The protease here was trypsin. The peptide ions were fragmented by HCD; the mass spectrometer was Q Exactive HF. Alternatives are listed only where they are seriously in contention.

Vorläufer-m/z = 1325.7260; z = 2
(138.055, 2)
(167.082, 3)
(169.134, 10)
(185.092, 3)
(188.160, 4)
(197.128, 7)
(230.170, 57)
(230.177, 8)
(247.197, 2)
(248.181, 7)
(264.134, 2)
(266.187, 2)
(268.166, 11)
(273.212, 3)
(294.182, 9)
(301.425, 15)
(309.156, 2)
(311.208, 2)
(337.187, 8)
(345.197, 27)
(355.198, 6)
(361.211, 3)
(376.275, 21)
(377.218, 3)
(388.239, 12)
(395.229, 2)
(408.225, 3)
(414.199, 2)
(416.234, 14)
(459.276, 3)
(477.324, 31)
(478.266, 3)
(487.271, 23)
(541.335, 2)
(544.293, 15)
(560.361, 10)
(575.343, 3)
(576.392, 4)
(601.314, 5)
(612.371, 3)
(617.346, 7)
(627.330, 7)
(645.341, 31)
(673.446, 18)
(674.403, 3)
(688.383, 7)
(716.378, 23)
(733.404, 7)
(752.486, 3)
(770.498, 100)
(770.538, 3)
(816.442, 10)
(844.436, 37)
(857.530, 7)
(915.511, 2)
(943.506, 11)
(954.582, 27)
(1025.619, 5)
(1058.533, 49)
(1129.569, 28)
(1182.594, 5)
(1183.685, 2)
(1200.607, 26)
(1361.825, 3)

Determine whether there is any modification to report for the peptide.
Yes. To report: a TMT 6/10/11-plex tag on the N-terminus and a TMT 6/10/11-plex tag on K24.

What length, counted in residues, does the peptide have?
Length: 24 residues.

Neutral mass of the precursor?
Subtract 1.00728 from the m/z and multiply the result by 2: 2649.437 Da.

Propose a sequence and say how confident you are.
[TMT6plex]-DAAGTAQVDAAPVASAAPSPPVTK[TMT6plex]
Certainty: confident, 99%

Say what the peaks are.
- 167.082: internal PS-H2O
- 169.134: internal PV-CO
- 185.092: internal PS
- 197.128: internal PV
- 230.170: tag ion
- 268.166: internal APV
- 294.182: internal PPV
- 345.197: b1
- 355.198: internal PVAS
- 376.275: y1
- 388.239: a2
- 395.229: internal PPVT
- 414.199: internal AQVD
- 416.234: b2
- 459.276: a3
- 477.324: y2
- 478.266: internal PSPPV
- 487.271: b3
- 544.293: b4
- 576.392: y3
- 617.346: a5
- 627.330: b5-H2O
- 645.341: b5
- 673.446: y4
- 688.383: a6
- 716.378: b6
- 752.486: y5-H2O
- 770.498: y5
- 816.442: a7
- 844.436: b7
- 857.530: y6
- 915.511: a8
- 943.506: b8
- 954.582: y7
- 1025.619: y8
- 1058.533: b9
- 1129.569: b10
- 1182.594: b11-H2O
- 1183.685: y10
- 1200.607: b11

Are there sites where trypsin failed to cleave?
Missed cleavages: none.

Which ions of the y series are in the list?
y1, y2, y3, y4, y5, y6, y7, y8 and y10.

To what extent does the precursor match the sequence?
Using the theoretical m/z of 1325.7262, one obtains an error of -0.2 ppm.